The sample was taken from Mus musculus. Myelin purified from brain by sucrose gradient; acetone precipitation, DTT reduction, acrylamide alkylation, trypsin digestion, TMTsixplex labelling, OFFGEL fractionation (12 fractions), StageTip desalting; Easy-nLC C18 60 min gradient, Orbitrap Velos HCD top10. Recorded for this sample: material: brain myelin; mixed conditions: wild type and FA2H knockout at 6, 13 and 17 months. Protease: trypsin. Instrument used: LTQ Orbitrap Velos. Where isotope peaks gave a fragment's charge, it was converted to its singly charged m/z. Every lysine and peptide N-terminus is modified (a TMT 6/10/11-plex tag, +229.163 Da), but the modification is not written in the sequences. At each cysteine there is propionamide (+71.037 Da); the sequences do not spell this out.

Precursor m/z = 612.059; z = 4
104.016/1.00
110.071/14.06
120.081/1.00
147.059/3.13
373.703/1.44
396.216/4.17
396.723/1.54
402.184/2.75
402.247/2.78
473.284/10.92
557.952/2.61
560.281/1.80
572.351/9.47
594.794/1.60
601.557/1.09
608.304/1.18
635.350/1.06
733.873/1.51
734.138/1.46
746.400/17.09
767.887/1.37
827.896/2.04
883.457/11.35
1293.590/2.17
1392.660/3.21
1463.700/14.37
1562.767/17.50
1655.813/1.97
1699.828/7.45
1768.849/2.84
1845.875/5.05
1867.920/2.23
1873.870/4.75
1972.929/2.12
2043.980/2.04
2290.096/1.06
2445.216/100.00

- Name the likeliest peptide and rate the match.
  #1 FREEPGCCVAVHCVAGLGR | very strong

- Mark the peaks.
  110.07 = immonium H | 120.08 = immonium F | 373.70 = y(7)++ | 396.22 = b(4)++ | 402.25 = y(4) | 473.28 = y(5) | 560.28 = b(7)++ | 572.35 = y(6) | 746.40 = y(7) | 827.90 = y(15)++ | 883.46 = y(8) | 1293.59 = b(8) | 1392.66 = b(9) | 1463.70 = b(10) | 1562.77 = b(11) | 1699.83 = b(12) | 1845.88 = a(13) | 1873.87 = b(13) | 1972.93 = b(14) | 2043.98 = b(15) | 2445.22 = prec

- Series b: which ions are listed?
  b4, b7, b8, b9, b10, b11, b12, b13, b14 and b15.

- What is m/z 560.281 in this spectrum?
  Peak at m/z 560.281, assigned b(7)++: the first 7 residues (FREEPGC), charge 2+.

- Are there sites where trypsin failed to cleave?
  1, namely after R2.

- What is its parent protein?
  Protein tyrosine phosphatase type IVA 2 (Ptp4a2, O70274), residues 89 to 107.